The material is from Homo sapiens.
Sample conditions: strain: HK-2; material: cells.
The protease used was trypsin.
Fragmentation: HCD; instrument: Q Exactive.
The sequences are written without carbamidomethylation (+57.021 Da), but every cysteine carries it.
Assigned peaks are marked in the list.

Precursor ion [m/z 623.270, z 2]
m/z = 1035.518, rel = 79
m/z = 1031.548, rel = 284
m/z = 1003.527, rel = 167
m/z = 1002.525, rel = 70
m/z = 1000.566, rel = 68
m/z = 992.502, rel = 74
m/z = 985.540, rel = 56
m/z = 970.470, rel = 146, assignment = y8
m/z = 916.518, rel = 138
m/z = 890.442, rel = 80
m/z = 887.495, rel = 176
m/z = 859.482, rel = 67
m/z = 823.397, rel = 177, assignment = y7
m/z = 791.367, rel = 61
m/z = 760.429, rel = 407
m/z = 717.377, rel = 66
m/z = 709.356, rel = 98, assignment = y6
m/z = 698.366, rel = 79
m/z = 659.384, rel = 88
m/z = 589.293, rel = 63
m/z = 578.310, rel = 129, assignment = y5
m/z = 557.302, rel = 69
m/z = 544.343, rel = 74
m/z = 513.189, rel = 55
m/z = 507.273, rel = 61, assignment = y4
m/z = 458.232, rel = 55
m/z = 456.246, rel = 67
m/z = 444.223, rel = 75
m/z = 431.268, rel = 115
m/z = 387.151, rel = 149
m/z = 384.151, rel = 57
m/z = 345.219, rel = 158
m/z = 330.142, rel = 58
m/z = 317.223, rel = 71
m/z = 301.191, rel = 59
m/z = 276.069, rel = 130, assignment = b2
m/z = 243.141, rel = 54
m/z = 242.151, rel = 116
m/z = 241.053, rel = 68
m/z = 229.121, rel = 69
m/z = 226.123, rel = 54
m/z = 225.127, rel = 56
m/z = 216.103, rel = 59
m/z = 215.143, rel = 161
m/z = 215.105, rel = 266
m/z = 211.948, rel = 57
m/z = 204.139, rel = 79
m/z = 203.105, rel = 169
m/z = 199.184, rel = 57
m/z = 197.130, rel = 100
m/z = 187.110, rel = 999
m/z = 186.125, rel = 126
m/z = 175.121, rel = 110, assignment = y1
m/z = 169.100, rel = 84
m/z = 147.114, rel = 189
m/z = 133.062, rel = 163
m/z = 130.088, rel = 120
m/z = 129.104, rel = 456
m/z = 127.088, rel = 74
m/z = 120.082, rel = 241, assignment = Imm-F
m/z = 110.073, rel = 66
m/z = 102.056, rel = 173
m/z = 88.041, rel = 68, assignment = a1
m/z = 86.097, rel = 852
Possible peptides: {"DCFNMAQGFR": 0.90}
Modified residues: only the fixed ones
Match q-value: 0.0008
From protein: 2'-5'-oligoadenylate synthase 3 (OAS3, Q9Y6K5)
Organism: Homo sapiens
Peptide ends: one end was not made by the enzyme
Order taken from the database: D1-C2, Q7-F9